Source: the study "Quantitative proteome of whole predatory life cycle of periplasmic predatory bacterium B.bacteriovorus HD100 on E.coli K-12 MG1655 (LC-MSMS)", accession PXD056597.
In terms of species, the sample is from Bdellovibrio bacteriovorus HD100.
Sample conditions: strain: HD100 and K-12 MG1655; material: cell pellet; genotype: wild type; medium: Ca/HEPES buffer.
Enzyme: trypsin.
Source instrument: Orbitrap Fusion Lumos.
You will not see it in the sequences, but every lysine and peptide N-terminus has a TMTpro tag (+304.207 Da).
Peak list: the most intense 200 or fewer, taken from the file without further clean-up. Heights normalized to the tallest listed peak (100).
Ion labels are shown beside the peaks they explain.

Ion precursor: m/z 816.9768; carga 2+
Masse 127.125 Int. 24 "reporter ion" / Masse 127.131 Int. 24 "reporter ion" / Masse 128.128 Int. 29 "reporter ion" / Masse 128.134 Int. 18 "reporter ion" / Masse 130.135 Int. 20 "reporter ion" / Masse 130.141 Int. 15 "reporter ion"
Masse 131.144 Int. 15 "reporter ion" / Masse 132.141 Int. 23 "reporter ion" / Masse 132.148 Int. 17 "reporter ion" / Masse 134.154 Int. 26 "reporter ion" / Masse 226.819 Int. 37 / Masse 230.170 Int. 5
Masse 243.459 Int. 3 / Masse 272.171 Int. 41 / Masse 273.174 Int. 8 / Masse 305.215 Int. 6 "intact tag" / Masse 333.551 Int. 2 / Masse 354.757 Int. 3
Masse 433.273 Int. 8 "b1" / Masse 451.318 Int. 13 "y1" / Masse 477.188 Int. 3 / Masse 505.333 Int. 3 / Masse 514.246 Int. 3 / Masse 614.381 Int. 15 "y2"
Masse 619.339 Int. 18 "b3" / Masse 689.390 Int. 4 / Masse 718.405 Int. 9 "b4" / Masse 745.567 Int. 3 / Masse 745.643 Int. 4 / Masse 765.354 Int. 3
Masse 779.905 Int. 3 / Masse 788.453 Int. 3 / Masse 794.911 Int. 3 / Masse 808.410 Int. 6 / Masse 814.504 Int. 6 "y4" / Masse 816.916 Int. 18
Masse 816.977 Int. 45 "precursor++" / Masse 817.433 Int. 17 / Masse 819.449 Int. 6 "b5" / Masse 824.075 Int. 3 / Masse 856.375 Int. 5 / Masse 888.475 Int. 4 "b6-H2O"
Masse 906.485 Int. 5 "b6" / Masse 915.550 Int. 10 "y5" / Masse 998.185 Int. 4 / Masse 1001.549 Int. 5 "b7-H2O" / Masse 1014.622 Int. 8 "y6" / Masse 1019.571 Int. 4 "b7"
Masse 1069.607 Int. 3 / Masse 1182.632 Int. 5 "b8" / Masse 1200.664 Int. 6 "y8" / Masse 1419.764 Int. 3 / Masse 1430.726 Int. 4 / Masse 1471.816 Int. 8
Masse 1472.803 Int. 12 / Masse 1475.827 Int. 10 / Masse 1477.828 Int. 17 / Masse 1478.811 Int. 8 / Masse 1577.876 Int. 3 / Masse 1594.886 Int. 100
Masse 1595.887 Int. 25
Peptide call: QADVTSIYK
Certainty: firm, 99%
Elemental formula: C61[13C]14H123N13[15N]4O22 | Error: +0.7 ppm | Share of listed intensity explained: 50% | Protein match: Uncharacterized protein (Bd2212, Q6ML11) | Protein positions: 388-396 | Precursor neutral mass: 1631.939 Da